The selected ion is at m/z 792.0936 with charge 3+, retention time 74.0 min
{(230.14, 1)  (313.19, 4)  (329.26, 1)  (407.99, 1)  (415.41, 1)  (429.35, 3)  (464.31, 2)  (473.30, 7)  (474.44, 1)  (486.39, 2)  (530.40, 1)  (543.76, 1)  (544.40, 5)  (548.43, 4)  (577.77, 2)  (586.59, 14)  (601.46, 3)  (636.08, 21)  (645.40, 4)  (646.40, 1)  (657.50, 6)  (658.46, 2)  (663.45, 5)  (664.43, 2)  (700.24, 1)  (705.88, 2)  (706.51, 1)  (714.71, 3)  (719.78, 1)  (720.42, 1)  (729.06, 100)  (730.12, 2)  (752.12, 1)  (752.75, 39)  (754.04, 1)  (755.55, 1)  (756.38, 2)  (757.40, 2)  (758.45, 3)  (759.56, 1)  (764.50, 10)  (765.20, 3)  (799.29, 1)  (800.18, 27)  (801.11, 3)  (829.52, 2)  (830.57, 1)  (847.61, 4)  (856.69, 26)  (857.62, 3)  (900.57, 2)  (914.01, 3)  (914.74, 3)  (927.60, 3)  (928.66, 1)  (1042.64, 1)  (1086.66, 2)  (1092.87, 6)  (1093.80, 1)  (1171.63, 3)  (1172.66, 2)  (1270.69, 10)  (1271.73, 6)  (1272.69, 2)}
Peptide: [TMT6plex]-VDANQGLDEVWAAIDK[TMT6plex]AT - very strong
Mods: a TMT 6/10/11-plex tag on the N-terminus and a TMT 6/10/11-plex tag on K16
Precursor mass error: +0.3 ppm
Cleavages seen: 10 of 17
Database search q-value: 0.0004
Protein match: Adenylate kinase active site lid domain-containing protein (PECAL_2P10120, A0A8J2WGW0)
Position in protein: 239-256
Identified fragments:
y3 548.43
b9++ 586.59
a4 601.46
b10++ 636.08
y4-H2O 645.40
y4-H2O iso1 646.40
y4 663.45
y4 iso1 664.43
b11++ 729.06
b17+++ 752.75
y5-H2O 758.45
y5-H2O iso1 759.56
b12++ 764.50
b13++ 800.18
y6-H2O 829.52
y6-H2O iso1 830.57
y6 847.61
b14++ 856.69
b15++ 914.01
b7 927.60
b7 iso1 928.66
b16++ 1092.87
b9 1171.63
b9 iso1 1172.66
b10 1270.69
b10 iso1 1271.73

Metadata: Biological source: Pelagomonas calceolata. Protein digestion was performed with trypsin. Fragmentation was carried out by CID, with LTQ Orbitrap Velos as the instrument. Fragment m/z values are accurate only to about 0.5.